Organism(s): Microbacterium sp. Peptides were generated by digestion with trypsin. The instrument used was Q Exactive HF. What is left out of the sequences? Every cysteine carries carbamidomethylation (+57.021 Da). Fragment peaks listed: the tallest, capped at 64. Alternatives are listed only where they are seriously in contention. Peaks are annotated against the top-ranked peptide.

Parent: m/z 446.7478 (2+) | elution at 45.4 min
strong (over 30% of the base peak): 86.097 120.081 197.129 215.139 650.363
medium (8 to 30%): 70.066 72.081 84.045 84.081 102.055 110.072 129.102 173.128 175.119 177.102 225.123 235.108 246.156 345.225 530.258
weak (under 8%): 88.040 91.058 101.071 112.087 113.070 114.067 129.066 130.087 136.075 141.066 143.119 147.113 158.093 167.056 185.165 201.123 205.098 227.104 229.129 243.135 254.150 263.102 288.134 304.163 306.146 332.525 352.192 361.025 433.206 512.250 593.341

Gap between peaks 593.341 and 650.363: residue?
Gap: 57.022 | Match: glycine (G) | Residue mass: 57.021

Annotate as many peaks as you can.
175.119: y1
246.156: y2
345.225: y3
593.341: y5
650.363: y6
243.135: b2
158.093: y1-NH3
229.129: y2-NH3
225.123: b2-H2O
530.258: b5-H2O
102.055: a1
215.139: a2
173.128: internal TV-CO
177.102: internal GF-CO
201.123: internal TV
205.098: internal GF
288.134: internal GFT-H2O
306.146: internal GFT
72.081: imm(V)
84.045: imm(E-H2O)
86.097: imm(L/I)
112.087: imm(R-NH3)
120.081: imm(F)

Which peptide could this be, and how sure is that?
ELGFTVAR (almost certain, 98%)

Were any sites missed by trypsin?
There are none.

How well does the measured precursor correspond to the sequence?
The deviation from the calculated m/z of 446.7480 is -0.4 ppm.